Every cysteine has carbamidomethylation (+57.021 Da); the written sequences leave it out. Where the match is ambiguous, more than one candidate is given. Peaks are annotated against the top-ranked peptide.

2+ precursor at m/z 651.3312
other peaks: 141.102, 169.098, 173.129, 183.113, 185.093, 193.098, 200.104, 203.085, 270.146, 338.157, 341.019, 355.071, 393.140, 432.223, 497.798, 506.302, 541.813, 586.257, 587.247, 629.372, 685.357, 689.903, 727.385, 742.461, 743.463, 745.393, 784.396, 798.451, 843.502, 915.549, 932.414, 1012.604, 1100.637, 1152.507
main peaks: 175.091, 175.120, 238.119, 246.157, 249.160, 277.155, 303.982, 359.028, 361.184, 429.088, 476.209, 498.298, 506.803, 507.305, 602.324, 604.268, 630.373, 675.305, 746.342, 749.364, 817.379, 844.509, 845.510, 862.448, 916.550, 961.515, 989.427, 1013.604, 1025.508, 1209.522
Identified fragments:
249.160  a2+
1025.508  y8+
961.515  y8-CH4SO+
277.155  b2+
749.364  y6+
175.120  y1+
602.324  y5+
862.448  y7+
798.451  y7-CH4SO+
432.223  y3+
Rank 1: YIYLM(+15.99)GIQER
Probability correct: 99%
PTMs: oxidation on M5 | Formula: C59H92N14O17S | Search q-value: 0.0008 | Protein match: NAD-dependent malic enzyme, mitochondrial isoform X1 (me2, A0AC58JIG3) | Location: 82-91 | Measured neutral mass: 1300.648 Da | Order not shown by the fragments: Y1-I2, G6-I7, Q8-E9
Likely also present: AMTTLNIGYGDAAAQDDAR (3+), giving b2+ 203.085, y2+ 246.157, y3+ 361.184, y4+ 476.209, y5+ 604.268, y6+ 675.305, b7+ 745.393, y7+ 746.342, y8+ 817.379, y9+ 932.414, y10+ 989.427, y12+ 1209.522

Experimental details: The specimen is from Danio rerio. The sample: material: photoreceptor outer segments (retina); genotype: bbs1 knockout; time: adult, 5 months; extract: sucrose gradient enriched outer segments. The enzyme used for digestion was trypsin. The measurements used Q Exactive HF as the mass spectrometer and HCD for fragmentation.